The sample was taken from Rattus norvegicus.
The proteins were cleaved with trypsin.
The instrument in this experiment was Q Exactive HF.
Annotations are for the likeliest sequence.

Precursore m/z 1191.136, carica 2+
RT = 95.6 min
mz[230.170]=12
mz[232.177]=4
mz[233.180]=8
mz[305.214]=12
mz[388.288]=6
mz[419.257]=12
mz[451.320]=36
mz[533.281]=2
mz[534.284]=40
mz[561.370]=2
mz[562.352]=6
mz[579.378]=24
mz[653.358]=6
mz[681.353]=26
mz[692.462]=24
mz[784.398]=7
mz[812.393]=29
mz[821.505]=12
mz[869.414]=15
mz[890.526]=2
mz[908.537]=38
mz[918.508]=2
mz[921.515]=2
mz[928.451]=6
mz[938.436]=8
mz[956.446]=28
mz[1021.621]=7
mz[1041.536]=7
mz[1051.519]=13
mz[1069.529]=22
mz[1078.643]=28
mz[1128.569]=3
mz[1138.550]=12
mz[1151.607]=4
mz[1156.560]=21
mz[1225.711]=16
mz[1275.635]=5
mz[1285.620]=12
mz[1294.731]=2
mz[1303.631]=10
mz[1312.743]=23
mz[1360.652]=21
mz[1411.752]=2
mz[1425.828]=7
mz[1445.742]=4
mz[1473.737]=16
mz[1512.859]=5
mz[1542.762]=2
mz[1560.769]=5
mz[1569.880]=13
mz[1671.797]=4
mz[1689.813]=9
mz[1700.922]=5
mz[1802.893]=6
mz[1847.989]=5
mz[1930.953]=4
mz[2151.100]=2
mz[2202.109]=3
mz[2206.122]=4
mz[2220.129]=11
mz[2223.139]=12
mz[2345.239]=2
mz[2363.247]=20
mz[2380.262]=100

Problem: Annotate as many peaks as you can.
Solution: y(1) = 451.320, y(2) = 579.378, y(3) = 692.462, y(4) = 821.505, y(5) = 908.537, y(6) = 1021.621, y(7) = 1078.643, y(8) = 1225.711, y(9) = 1312.743, y(10) = 1425.828, y(11) = 1512.859, y(12) = 1569.880, y(13) = 1700.922, y(14) = 1847.989, b(1) = 419.257, b(2) = 534.284, b(3) = 681.353, b(4) = 812.393, b(5) = 869.414, b(6) = 956.446, b(7) = 1069.529, b(8) = 1156.560, b(9) = 1303.631, b(10) = 1360.652, b(11) = 1473.737, b(12) = 1560.769, b(13) = 1689.813, b(14) = 1802.893, b(15) = 1930.953, y(2)-H2O = 561.370, y(2)-NH3 = 562.352, y(5)-H2O = 890.526, y(9)-H2O = 1294.731, b(6)-H2O = 938.436, b(7)-H2O = 1051.519, b(8)-H2O = 1138.550, b(9)-H2O = 1285.620, b(12)-H2O = 1542.762, b(13)-H2O = 1671.797, a(3) = 653.358, a(4) = 784.398, a(6) = 928.451, a(7) = 1041.536, a(8) = 1128.569, a(9) = 1275.635, a(11) = 1445.742, cleaved tag = 305.214

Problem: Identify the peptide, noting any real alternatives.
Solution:
  [TMTpro]-NDFMGSLSFGISELQK[TMTpro] 0.99

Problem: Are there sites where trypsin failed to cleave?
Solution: None present.